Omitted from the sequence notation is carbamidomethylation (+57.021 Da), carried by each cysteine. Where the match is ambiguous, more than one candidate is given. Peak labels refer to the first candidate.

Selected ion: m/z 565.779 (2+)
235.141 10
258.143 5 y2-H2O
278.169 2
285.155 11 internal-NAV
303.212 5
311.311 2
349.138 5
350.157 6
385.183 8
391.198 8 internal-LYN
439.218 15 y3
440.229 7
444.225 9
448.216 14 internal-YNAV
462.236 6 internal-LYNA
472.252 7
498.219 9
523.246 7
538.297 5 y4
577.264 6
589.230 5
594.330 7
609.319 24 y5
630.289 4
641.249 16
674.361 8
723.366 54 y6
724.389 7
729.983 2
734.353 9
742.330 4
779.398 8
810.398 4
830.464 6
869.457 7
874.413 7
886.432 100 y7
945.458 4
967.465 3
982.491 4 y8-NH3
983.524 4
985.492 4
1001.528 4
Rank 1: MLYNAVYEK
Estimated confidence: 99%
Competing matches: none close
Modified residues: none
Chemical formula: C52H79N11O15S
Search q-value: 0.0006
From protein: Lipoprotein (Fjoh_4478, A5FBE8)
Precursor neutral mass: 1129.543 Da

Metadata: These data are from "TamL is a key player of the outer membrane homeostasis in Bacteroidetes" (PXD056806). The material is from Flavobacterium johnsoniae. Recorded for this sample: medium: CYE medium. The proteins underwent trypsin digestion. Analysis was carried out on timsTOF Pro.